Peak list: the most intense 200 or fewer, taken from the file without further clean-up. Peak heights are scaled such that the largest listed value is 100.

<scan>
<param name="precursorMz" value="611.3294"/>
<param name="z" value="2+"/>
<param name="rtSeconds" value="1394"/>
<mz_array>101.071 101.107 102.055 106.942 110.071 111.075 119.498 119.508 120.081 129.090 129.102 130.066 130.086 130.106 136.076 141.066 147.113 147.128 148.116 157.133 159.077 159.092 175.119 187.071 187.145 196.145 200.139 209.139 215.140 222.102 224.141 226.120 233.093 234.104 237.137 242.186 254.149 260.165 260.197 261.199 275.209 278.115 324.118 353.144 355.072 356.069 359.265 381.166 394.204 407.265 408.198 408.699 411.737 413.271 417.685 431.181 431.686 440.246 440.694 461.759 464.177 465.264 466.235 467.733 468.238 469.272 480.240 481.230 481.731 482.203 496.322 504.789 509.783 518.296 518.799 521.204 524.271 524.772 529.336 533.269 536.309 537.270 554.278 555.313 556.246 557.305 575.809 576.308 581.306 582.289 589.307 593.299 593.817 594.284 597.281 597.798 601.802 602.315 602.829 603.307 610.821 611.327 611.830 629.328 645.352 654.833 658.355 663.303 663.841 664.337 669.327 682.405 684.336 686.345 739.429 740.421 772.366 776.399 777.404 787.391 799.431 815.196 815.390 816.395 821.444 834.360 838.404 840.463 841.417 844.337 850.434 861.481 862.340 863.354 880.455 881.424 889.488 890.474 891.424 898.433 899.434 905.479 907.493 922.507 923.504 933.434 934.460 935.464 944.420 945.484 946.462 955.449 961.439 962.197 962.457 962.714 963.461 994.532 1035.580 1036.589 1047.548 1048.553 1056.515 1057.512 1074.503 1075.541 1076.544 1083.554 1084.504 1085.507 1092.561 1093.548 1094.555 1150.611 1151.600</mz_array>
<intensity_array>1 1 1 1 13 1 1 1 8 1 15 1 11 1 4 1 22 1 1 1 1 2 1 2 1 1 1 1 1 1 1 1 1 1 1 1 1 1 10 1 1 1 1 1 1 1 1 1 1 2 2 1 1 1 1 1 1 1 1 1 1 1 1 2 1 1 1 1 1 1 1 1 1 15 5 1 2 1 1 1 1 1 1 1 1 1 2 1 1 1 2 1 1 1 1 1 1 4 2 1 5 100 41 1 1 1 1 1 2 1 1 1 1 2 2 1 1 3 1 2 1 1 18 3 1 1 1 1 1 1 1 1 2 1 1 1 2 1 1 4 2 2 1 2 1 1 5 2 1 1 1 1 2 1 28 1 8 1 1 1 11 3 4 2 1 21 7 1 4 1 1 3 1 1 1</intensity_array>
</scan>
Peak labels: 611.327 p++; 611.830 p++ isotope; 962.457 b8+; 147.113 y1+; 1075.541 b9+; 815.390 b7+; 518.296 y8++; 129.102 y1-H2O+; 130.086 y1-NH3+; 1047.548 a9+; 260.197 y2+; 963.461 b8+ isotope; 120.081 imm(F); 1076.544 b9+ isotope; 518.799 y8++ isotope; 934.460 a8+; 602.315 p-H2O++; 1048.553 a9+ isotope; 816.395 b7+ isotope; 922.507 y7+; 407.265 y3+; 575.809 y9++; 787.391 a7+; 686.345 b6+; 935.464 a8+ isotope; 187.071 b2+; 905.479 y7-NH3+; 408.198 b7++; 481.731 b8++; 1035.580 y8+; 536.309 y4+; 576.308 y9++ isotope; 658.355 a6+; 130.106 y1-H2O+ isotope; 242.186 y2-H2O+; 187.145 int(LT-CO); 102.055 imm(E); 923.504 y7+ isotope; 821.444 y6+; 159.077 a2+; 1036.589 y8+ isotope; 148.116 y1+ isotope; 509.783 y8-NH3++; 557.305 b5+; 408.699 b7++ isotope; 215.140 int(LT); 1150.611 y9+; 461.759 y7++; 669.327 b6-NH3+; 261.199 y2+ isotope; 101.107 imm(K)
Likeliest peptide: ADLTREEFLK - very strong, 99%
Chemical formula: C54H88N14O18; Precursor error: +3.4 ppm; Matched intensity: 72%; Cleavages seen: 9 of 9; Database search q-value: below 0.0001; Protein match: Valine--tRNA ligase (valS, F0RAM1); Residues: 103-112; Taxon: Cellulophaga lytica; Observed mass: 1220.644 Da

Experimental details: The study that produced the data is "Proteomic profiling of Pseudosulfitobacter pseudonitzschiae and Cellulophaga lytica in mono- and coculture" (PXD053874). Species listed for the study: Cellulophaga lytica and Pseudosulfitobacter pseudonitzschiae. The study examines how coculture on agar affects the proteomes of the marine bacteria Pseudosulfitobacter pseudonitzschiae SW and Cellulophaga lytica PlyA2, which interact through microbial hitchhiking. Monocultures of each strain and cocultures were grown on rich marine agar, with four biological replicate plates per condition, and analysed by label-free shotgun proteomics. Experimental condition: material: cells from agar colonies; medium: RMAR agar (1.2% agar). The peptides come from proteins digested with trypsin. Fragmentation: HCD; instrument: Orbitrap Exploris 480.